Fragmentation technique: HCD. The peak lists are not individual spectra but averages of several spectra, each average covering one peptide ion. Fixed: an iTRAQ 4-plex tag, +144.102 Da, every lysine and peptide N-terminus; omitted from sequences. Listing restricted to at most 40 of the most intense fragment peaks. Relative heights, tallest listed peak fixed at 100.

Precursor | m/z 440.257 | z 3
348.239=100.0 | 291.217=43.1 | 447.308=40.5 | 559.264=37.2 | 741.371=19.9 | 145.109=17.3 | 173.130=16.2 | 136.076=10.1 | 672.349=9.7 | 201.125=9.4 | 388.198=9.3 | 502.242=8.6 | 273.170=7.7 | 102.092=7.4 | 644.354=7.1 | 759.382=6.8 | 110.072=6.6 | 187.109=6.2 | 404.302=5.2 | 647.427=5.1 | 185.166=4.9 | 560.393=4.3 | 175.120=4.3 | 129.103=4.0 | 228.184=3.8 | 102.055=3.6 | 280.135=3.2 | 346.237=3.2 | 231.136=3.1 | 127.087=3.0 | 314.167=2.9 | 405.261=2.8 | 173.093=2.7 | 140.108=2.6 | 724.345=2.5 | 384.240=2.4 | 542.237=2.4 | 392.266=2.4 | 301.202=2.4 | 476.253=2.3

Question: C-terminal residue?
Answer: Lysine [K].

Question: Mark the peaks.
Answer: 291.22 is y1, 348.24 is y2, 447.31 is y3, 560.39 is y4, 647.43 is y5, 273.17 is b1, 388.20 is b2, 502.24 is b3, 559.26 is b4, 672.35 is b5, 759.38 is b6, 542.24 is b4-17, 741.37 is b6-18, 644.35 is a5, 173.13 is internal LS-28, 201.13 is internal LS, 145.11 is intact tag

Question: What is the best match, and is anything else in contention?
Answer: QDNGLSLVGK, 99%

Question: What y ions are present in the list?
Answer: y1, y2, y3, y4 and y5.